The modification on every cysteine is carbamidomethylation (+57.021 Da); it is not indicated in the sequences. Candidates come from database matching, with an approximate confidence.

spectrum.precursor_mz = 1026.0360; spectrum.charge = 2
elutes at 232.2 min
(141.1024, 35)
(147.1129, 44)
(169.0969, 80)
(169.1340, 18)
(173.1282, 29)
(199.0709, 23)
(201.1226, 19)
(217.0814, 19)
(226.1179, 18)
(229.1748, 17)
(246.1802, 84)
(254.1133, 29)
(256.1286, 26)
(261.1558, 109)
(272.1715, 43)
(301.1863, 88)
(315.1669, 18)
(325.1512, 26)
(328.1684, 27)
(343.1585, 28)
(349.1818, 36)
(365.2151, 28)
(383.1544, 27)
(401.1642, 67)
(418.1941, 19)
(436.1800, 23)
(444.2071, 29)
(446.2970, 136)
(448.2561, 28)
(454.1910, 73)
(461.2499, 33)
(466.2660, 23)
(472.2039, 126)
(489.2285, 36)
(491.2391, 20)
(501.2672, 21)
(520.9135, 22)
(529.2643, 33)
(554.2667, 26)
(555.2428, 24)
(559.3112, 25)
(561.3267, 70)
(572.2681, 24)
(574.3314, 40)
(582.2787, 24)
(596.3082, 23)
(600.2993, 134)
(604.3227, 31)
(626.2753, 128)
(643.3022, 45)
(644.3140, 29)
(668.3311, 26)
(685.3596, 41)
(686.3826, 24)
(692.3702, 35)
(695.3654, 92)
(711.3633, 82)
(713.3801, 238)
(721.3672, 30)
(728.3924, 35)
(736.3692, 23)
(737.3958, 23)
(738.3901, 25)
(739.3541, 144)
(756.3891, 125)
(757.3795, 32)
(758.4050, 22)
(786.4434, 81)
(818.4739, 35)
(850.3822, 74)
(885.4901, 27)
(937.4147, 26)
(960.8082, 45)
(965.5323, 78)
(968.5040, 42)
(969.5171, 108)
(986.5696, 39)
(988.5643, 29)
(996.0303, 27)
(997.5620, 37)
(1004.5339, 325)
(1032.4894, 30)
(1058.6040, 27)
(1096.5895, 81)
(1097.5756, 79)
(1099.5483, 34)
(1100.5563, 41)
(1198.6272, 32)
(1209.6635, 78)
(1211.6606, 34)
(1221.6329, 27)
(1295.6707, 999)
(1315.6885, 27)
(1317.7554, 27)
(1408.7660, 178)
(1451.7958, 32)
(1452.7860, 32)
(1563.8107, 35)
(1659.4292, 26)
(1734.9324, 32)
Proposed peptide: APSSEK[Carbamyl]LPVMYLMDSIVK
Assignment confidence: almost certain, 99%
PTMs: carbamylation on K6; Formula: C91H151N21O28S2; Calculated monoisotopic mass: 2050.0479 Da; Source protein: Pre-mRNA cleavage complex 2 protein Pcf11 (PCF11, O94913); Species: Homo sapiens; Residues the ladder does not order: A1-P2, Y11-L12, S15-I16
Fragment annotation:
| m/z | ion |
|---|---|
| 141.1024 | a2+ |
| 147.1129 | y1+ |
| 169.0969 | b2+ |
| 173.1282 | int(SI-CO) |
| 199.0709 | int(SE-H2O) |
| 201.1226 | int(SI) |
| 217.0814 | int(SE) |
| 246.1802 | y2+ |
| 256.1286 | b3+ |
| 315.1669 | a4+ |
| 325.1512 | b4-H2O+ |
| 328.1684 | int(PVM) |
| 343.1585 | b4+ |
| 401.1642 | int(PSSE) |
| 444.2071 | a5+ |
| 446.2970 | y4+ |
| 454.1910 | b5-H2O+ |
| 472.2039 | b5+ |
| 501.2672 | int(SEK[Carbamyl]L) |
| 561.3267 | y5+ |
| 572.2681 | int(PSSEK[Carbamyl]) |
| 626.2753 | b6-NH3+ |
| 643.3022 | b6+ |
| 692.3702 | y6+ |
| 728.3924 | a7+ |
| 738.3901 | b7-H2O+ |
| 739.3541 | b7-NH3+ |
| 756.3891 | b7+ |
| 968.5040 | y8+ |
| 1099.5483 | y9+ |
| 1100.5563 | y9+ isotope |
| 1198.6272 | y10+ |
| 1295.6707 | y11+ |
| 1408.7660 | y12+ |

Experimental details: Source organism: Homo sapiens. Experimental condition: strain: LoVo. The digest was prepared with trypsin. Fragmentation was carried out by HCD.